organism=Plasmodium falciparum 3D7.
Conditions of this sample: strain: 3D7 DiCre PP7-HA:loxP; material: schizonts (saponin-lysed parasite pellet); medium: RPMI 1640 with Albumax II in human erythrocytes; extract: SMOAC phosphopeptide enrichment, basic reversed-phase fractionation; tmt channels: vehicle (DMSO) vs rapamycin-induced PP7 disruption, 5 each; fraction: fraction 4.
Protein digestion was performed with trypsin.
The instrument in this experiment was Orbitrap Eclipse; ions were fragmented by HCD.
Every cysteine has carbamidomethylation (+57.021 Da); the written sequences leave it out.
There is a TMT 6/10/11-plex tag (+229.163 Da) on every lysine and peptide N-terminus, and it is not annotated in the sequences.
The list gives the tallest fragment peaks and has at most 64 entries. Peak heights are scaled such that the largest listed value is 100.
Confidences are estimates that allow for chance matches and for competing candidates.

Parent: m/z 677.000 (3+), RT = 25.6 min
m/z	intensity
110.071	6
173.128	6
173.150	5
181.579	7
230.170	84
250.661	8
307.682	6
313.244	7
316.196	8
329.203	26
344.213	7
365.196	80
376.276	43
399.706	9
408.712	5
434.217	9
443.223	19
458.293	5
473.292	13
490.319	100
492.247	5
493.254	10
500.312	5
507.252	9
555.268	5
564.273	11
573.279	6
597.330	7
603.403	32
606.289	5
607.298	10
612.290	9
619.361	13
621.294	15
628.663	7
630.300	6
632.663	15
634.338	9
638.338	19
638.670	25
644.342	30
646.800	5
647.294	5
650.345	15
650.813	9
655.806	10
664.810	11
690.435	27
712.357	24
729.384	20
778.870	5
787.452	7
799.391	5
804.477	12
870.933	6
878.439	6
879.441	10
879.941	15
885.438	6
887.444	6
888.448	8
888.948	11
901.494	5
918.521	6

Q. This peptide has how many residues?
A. 13 residues.

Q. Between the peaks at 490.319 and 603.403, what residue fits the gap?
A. Between the peaks lies a gap of 113.084, matching leucine or isoleucine (L/I), for which the residue mass is 113.084.

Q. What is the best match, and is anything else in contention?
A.
  NRNDSS[+79.9663]QNNSINK - fairly high, 90%
  NRNDS[+79.9663]SQNNSINK - very low, 10%

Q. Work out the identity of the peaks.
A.
y1	376.276
y2	490.319
y3	603.403
y4	690.435
y5	804.477
y6	918.521
y8++	607.298
y9++	650.813
b1	344.213
b2	500.312
b2++	250.661
b3++	307.682
b4	729.384
b4++	365.196
b5++	408.712
y2-NH3	473.292
y5-NH3	787.452
y6-NH3	901.494
b3-NH3	597.330
b4-NH3	712.357
b5-NH3	799.391
b5-H2O++	399.706
b6-H3PO4	885.438
b6-H3PO4++	443.223
b7-H3PO4++	507.252
b8-H3PO4++	564.273
b9-H3PO4++	621.294
b10-H3PO4++	664.810
parent-H3PO4+++	644.342
whole tag	230.170

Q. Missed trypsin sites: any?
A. Cleavage did not occur after R2; the total is 1.

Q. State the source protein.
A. N-alpha-acetyltransferase 40 (PF3D7_1323300, Q8IE83), residues 65 to 77.